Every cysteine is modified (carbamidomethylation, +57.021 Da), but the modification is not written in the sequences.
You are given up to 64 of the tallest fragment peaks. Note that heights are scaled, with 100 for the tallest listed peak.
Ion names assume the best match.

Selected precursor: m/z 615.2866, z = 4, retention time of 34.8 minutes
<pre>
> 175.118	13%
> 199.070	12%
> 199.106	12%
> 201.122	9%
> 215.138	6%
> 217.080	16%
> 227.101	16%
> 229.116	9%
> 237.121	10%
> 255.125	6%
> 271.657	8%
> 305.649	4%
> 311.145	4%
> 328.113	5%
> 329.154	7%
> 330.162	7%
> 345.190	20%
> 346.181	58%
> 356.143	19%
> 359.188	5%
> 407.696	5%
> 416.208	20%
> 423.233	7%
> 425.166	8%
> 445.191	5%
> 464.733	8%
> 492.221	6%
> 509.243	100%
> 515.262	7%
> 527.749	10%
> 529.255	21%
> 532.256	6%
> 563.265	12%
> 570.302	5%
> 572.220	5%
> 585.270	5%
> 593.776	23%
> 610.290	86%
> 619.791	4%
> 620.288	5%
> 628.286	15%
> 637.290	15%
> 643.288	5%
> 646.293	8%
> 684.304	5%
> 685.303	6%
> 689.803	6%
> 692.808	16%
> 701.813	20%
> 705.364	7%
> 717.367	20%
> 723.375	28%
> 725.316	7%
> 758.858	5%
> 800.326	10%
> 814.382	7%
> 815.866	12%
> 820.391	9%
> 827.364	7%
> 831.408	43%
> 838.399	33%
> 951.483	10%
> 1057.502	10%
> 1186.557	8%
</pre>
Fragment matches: 175.118 is y1 +R | 346.181 is y3 +GN | 509.243 is y4 +Y | 255.125 is y4^2+ | 610.290 is y5 +T | 305.649 is y5^2+ | 723.375 is y6 +L | 838.399 is y7 +D | 951.483 is y8 +L | 199.106 is b3^2+ +K[+114.0317]PG | 689.803 is b11^2+ | 329.154 is y3-17 | 492.221 is y4-17 | 705.364 is y6-18 | 820.391 is y7-18 | 532.256 is y9-17^2+ | 215.138 is a1 | 199.070 is int ES-18 | 201.122 is int LD-28 | 217.080 is int ES | 227.101 is int PE | 229.116 is int LD | 330.162 is int SEL | 356.143 is int PEE | 445.191 is int SELD | 572.220 is int PEESE | 685.303 is int PEESEL
Candidate: K[+114.0317]PGMFFNPEESELDLTYGNR
Estimated confidence: moderate, 80%

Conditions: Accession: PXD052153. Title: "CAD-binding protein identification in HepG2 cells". Source organism: Homo sapiens. The study asks how CAD (trifunctional carbamoyl-phosphate synthase, aspartate transcarbamoylase, dihydroorotase) promotes cancer cell proliferation. FLAG-tagged CAD was affinity-purified from stably expressing HepG2 cells, and co-purifying proteins were identified by tandem mass spectrometry. Sample details: strain: HepG2; material: cell lysate; genotype: stable expression of FLAG-tagged CAD; treatment: pull-down with bait FLAG-CAD; extract: anti-FLAG M2 affinity purification, on-bead tryptic digest. Digestion enzyme: trypsin. Fragment spectra were generated by HCD and measured on Q Exactive.